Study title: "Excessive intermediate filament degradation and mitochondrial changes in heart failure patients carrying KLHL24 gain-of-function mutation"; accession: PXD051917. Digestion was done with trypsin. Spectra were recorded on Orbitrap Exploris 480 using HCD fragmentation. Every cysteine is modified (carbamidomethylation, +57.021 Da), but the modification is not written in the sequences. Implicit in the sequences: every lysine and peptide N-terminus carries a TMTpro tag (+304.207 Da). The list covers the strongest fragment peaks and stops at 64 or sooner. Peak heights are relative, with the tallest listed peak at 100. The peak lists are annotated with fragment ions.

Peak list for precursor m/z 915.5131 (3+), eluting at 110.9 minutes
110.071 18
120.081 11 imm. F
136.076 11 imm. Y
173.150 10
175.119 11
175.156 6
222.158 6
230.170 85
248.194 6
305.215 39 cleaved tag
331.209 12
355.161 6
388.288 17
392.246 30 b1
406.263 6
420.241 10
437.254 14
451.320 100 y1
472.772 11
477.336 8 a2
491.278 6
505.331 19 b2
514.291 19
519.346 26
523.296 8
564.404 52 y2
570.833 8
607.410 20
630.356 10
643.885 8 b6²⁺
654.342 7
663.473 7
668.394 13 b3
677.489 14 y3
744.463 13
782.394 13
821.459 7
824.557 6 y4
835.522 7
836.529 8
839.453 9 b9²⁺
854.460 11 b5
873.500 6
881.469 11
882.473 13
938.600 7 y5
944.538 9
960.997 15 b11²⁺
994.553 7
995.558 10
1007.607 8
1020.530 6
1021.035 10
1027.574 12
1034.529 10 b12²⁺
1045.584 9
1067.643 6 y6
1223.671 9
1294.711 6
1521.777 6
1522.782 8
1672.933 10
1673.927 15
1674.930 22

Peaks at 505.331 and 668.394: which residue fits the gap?
gap=163.063; residue=tyrosine (Y); residue mass=163.063

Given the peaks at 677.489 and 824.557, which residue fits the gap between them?
The gap equals 147.068 and corresponds to phenylalanine (F), which has a residue mass of 147.068.

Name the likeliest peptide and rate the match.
{"SIYGEKFEDENFILK": "99%"}
Probably mixed in: DAYQVILDGVK [z=2] - 491.278 b2 | 607.410 y3 | 654.342 b3 | 835.522 y5 | 881.469 b5 | 994.553 b6